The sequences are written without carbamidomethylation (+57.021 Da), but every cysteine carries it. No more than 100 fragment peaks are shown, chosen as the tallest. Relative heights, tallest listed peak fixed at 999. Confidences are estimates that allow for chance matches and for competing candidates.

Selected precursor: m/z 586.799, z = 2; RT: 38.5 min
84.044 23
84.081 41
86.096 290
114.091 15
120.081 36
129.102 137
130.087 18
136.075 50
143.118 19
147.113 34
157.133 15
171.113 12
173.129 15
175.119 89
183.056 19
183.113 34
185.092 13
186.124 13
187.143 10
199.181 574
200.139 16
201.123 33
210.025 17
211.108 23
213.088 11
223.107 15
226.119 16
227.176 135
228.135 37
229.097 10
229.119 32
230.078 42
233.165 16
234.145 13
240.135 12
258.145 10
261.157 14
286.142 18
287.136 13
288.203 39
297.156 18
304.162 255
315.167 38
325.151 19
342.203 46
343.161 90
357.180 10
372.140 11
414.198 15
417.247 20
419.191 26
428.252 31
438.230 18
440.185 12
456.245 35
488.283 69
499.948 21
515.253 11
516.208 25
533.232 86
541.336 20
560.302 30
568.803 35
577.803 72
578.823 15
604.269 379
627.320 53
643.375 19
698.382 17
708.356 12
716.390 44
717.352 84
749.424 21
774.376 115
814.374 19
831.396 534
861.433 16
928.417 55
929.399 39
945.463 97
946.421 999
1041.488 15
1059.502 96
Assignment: LLDGGIANDER, probability 0.99
Chemical formula: C48H81N15O19 | Calculated monoisotopic mass: 1171.5833 Da | Matched intensity: 76% | Backbone bonds with an ion: 10 of 10 | Taxon: Pisum sativum | Measured neutral mass: 1171.583 Da | Residues whose order the peaks leave open: none
Matched peaks:
* 175.119 = y1
* 304.162 = y2
* 419.191 = y3
* 533.232 = y4
* 604.269 = y5
* 717.352 = y6
* 774.376 = y7
* 831.396 = y8
* 946.421 = y9
* 1059.502 = y10
* 227.176 = b2
* 342.203 = b3
* 456.245 = b5
* 287.136 = y2-NH3
* 516.208 = y4-NH3
* 814.374 = y8-NH3
* 928.417 = y9-H2O
* 929.399 = y9-NH3
* 1041.488 = y10-H2O
* 199.181 = a2
* 428.252 = a5
* 143.118 = GI-CO internal
* 171.113 = GI internal
* 201.123 = LD-CO internal
* 228.135 = GGI internal
* 229.119 = LD internal
* 230.078 = ND internal
* 286.142 = LDG internal
* 343.161 = LDGG internal
* 414.198 = IAND internal
* 84.044 = E-H2O immonium
* 86.096 = L/I immonium

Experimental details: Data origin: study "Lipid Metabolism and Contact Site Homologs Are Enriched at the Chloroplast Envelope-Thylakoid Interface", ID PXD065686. The sample originates from Lathyrus oleraceus. Recorded for this sample: material: chloroplast membrane fraction; extract: sucrose gradient membrane fraction, in-gel tryptic digest. The digest was prepared with trypsin. These spectra were measured on Orbitrap Eclipse.